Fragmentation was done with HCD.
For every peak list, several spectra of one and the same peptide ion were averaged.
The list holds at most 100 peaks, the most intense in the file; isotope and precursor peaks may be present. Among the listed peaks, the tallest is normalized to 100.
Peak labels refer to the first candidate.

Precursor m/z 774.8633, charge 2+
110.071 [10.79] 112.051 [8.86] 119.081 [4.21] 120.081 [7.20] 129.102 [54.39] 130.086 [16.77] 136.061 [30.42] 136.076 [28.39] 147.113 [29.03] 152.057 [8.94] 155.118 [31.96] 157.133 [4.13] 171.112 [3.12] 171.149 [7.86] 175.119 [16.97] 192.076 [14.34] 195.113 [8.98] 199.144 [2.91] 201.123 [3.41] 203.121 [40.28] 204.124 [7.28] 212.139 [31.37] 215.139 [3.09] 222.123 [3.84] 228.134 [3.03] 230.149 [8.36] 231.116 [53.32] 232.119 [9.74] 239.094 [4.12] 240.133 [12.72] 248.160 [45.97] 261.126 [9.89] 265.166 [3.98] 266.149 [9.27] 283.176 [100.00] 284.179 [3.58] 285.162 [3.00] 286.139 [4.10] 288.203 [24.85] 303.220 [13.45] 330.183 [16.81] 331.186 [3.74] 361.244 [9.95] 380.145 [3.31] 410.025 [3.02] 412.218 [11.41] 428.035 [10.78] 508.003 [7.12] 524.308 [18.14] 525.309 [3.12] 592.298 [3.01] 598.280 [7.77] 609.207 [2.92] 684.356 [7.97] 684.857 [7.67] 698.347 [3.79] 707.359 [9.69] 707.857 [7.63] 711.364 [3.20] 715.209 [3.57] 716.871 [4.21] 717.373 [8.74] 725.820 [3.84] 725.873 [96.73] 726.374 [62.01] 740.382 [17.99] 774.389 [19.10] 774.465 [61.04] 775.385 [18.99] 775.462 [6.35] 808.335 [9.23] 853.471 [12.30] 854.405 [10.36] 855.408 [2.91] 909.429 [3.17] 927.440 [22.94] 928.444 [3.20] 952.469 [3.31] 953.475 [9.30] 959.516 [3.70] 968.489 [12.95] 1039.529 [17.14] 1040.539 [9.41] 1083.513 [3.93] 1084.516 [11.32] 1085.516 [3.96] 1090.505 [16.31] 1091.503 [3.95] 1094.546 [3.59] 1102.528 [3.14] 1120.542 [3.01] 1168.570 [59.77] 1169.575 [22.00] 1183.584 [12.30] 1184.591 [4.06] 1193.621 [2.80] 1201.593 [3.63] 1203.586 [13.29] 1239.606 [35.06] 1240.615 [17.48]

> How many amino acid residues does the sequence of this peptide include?
Residue count: 13.

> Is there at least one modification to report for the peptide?
Yes, as follows: phosphorylation on T1.

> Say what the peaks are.
147.113 -> y1 | 248.160 -> y2 | 361.244 -> y3 | 524.308 -> y4 | 740.382 -> y6 | 853.471 -> y7 | 968.489 -> y8 | 1039.529 -> y9 | 1168.570 -> y10 | 1239.606 -> y11 | 684.356 -> y12^2 | 129.102 -> y1-H2O | 130.086 -> y1-NH3 | 230.149 -> y2-H2O | 212.139 -> b2-H3PO4 | 283.176 -> b3-H3PO4 | 412.218 -> b4-H3PO4 | 598.280 -> b6-H3PO4 | 711.364 -> b7-H3PO4 | 927.440 -> b9-H3PO4 | 1090.505 -> b10-H3PO4 | 1203.586 -> b11-H3PO4 | 725.873 -> p-H3PO4^2 | 201.123 -> int IS | 215.139 -> int IT | 380.145 -> int SEY | 136.076 -> imm Y | 284.179 -> b3-H3PO4 isotope | 525.309 -> y4 isotope | 684.857 -> y12^2 isotope | 726.374 -> p-H3PO4^2 isotope | 928.444 -> b9-H3PO4 isotope | 1040.539 -> y9 isotope | 1091.503 -> b10-H3PO4 isotope | 1169.575 -> y10 isotope | 1240.615 -> y11 isotope

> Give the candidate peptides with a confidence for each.
T(ph)KAEADISEYITK (99%)

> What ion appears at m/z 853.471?
The ion y7 accounts for m/z 853.471: the last 7 residues (ISEYITK), charge 1+.

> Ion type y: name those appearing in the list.
y1, y2, y3, y4, y6, y7, y8, y9, y10, y11 and y12.

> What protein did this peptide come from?
Protein GnsB (gnsB, P77695), residues 8 to 20.